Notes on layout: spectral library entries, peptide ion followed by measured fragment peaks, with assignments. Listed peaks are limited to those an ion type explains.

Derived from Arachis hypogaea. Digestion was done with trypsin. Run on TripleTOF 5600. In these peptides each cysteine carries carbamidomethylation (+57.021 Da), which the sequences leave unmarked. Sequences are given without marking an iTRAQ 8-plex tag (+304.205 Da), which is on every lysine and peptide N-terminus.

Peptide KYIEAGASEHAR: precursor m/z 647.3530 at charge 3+
<peaks>
110.073 = 29 "imm. H"
175.120 = 19 "y1+"
246.153 = 6 "y2+"
305.211 = 15 "cleaved tag"
366.182 = 6 "y3-NH3+"
369.257 = 27 "b1++"
383.209 = 17 "y3+"
507.329 = 10 "b3++"
599.282 = 6 "y5+"
727.350 = 29 "y7+"
737.504 = 5 "b1+"
781.352 = 8 "y8-NH3+"
798.372 = 20 "y8+"
872.568 = 17 "a2+"
900.567 = 28 "b2+"
927.442 = 37 "y9+"
985.666 = 13 "a3+"
1040.525 = 12 "y10+"
1142.690 = 15 "b4+"
1213.736 = 8 "b5+"
1270.769 = 5 "b6+"
1940.064 = 100 "prec+"
</peaks>
Probability: 99%

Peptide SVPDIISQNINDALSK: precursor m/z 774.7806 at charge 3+
<peaks>
200.140 = 9 "internal-NI-CO"
201.125 = 8 "internal-IS"
216.099 = 19 "internal-SQ"
228.137 = 10 "internal-NI"
301.116 = 12 "internal-NDA"
305.215 = 12 "cleaved tag"
330.142 = 18 "internal-SQN"
392.243 = 48 "b1+"
439.254 = 7 "internal-PDII"
443.225 = 7 "internal-ISQN"
451.314 = 25 "y1+"
463.326 = 16 "a2+"
473.296 = 35 "b2-H2O+"
491.314 = 68 "b2+"
538.356 = 40 "y2+"
651.436 = 14 "y3+"
685.396 = 8 "b4-H2O+"
703.382 = 98 "b4+"
722.479 = 12 "y4+"
816.477 = 100 "b5+"
837.510 = 11 "y5+"
929.553 = 24 "b6+"
933.530 = 8 "y6-H2O+"
951.523 = 27 "y6+"
998.566 = 13 "b7-H2O+"
1016.594 = 7 "b7+"
1178.681 = 7 "y8+"
1258.688 = 11 "b9+"
</peaks>
Probability: 99%

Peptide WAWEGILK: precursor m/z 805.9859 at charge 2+
<peaks>
305.213 = 99 "cleaved tag"
451.319 = 100 "y1+"
463.296 = 43 "a1+"
491.301 = 75 "b1+"
562.340 = 79 "b2+"
748.412 = 49 "b3+"
863.558 = 43 "y5+"
877.449 = 63 "b4+"
934.454 = 46 "b5+"
1047.549 = 59 "b6+"
1049.625 = 49 "y6+"
1120.681 = 55 "y7+"
1160.650 = 43 "b7+"
</peaks>
Probability: 99%